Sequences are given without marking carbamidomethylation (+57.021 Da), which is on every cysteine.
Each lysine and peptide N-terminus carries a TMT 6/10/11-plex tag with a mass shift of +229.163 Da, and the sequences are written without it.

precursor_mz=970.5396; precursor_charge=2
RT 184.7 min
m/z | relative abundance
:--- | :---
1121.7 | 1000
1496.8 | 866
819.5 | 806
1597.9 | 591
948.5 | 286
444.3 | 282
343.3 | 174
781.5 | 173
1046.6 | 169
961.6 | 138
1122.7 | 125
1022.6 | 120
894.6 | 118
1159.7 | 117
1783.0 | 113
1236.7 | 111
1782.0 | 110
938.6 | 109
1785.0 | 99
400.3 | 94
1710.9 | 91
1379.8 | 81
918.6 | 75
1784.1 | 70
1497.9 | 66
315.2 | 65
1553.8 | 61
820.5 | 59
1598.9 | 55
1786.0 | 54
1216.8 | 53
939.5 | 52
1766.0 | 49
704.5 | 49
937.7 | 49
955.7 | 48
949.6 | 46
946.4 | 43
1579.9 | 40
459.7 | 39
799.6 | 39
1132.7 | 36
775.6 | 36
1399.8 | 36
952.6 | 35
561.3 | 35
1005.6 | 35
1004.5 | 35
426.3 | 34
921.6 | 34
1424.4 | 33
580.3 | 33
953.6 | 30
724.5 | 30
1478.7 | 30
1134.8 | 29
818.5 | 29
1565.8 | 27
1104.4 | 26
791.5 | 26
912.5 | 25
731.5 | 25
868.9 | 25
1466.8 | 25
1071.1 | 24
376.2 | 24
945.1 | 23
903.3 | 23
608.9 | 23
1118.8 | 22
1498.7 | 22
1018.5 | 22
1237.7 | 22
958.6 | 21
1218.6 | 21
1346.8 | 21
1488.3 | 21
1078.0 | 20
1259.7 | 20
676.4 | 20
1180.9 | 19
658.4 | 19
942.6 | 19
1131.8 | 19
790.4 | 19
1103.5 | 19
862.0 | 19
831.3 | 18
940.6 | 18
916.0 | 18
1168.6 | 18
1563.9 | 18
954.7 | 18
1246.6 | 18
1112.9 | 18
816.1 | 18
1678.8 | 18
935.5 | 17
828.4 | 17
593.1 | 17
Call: ITPYDVQLGYSVLSR, probability 99%
Modifications: only the fixed ones
Precursor error: +1.5 ppm
Cleavages seen: 13 of 14
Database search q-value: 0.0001
Taxon: Homo sapiens
Observed mass: 1939.065 Da
Residues the ladder does not order: L13-S14
Assignments: 315.2 a1 | 343.3 b1 | 426.3 b2-H2O | 444.3 b2 | 561.3 y5 | 704.5 b4 | 724.5 y6 | 781.5 y7 | 791.5 a5 | 799.6 y14++ | 819.5 b5 | 820.5 b5 13C | 894.6 y8 | 918.6 b6 | 961.6 precursor-H2O++ | 1004.5 y9-H2O | 1005.6 y9-NH3 | 1022.6 y9 | 1046.6 b7 | 1121.7 y10 | 1122.7 y10 13C | 1159.7 b8 | 1216.8 b9 | 1236.7 y11 | 1237.7 y11 13C | 1379.8 b10 | 1399.8 y12 | 1466.8 b11 | 1478.7 y13-H2O | 1496.8 y13 | 1497.9 y13 13C | 1565.8 b12 | 1579.9 y14-H2O | 1597.9 y14 | 1598.9 y14 13C | 1766.0 b14

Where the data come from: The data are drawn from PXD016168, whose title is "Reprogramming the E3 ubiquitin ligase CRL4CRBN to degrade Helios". Sample origin: Homo sapiens. The sample: run type: fraction series; strain: Jurkat; material: cells; health: T-cell acute lymphoblastic leukemia cell line; time: 4 hours; tmt channels: vehicle (DMSO) x3, ALV1 1 µM, ALV2 1 µM; fraction: 10. enzyme=trypsin. Spectra from Orbitrap Fusion Lumos, fragmentation method CID. MS2 resolution: low (0.5 m/z tolerance).